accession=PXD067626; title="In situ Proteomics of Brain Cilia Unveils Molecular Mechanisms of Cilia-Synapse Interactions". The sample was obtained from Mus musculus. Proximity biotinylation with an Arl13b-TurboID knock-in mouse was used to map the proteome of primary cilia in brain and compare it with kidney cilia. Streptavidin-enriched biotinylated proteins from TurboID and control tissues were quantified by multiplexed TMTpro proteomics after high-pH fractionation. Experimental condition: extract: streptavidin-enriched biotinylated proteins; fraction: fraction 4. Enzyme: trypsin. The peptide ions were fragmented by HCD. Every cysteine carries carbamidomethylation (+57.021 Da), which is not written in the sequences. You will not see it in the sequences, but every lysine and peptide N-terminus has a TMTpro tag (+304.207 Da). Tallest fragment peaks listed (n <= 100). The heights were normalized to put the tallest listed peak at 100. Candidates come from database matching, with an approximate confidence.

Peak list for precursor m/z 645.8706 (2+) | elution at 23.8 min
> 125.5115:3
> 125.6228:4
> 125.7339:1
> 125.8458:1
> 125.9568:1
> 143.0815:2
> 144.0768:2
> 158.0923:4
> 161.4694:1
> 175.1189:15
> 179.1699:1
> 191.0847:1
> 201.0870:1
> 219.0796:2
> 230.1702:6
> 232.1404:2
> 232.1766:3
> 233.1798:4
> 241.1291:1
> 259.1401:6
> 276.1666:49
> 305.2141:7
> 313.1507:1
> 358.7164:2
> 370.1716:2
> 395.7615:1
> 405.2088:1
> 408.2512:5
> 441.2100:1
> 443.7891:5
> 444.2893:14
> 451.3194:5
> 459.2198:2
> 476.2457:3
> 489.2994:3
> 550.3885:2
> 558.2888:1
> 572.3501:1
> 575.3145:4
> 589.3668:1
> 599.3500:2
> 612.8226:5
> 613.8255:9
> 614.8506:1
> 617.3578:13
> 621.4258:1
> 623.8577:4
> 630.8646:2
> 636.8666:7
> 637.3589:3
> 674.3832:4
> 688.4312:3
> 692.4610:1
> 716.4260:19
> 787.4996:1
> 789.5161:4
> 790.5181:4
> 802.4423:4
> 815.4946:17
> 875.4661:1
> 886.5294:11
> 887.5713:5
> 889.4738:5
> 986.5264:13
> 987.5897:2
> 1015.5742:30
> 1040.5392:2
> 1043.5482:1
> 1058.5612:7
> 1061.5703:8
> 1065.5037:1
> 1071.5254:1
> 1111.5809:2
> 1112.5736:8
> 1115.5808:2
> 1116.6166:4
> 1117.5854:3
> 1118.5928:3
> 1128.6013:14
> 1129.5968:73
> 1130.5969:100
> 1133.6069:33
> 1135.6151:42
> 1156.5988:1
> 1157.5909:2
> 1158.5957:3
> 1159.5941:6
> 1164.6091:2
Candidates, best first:
#1 PSQVVAETR - 0.99
Chemical formula: C49[13C]7H96N14[15N]2O18
Theoretical neutral mass: 1289.7264 Da
Share of listed intensity explained: 33%
Bond coverage: 8 of 8
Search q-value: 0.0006
Protein match: Elongation factor 2 (Eef2, P58252)
Protein positions: 831-839
Species: Mus musculus
Residues the ladder does not order: none
Assigned peaks: y2 276.1666, b7 1015.5742, b4 716.4260, b5 815.4946, y1 175.1189, b3 617.3578, b6 886.5294, cleaved tag 305.2141, precursor-H2O^2+ 636.8666, y2-NH3 259.1401, y8 889.4738, y1-NH3 158.0923, y6 674.3832, y5 575.3145, b8 1116.6166, y7 802.4423, precursor-NH3^2+ 637.3589, a4 688.4312, y4 476.2457, b2 489.2994, y4-NH3 459.2198, b3-H2O 599.3500, y3 405.2088, y5-NH3 558.2888, a5 787.4996, a3 589.3668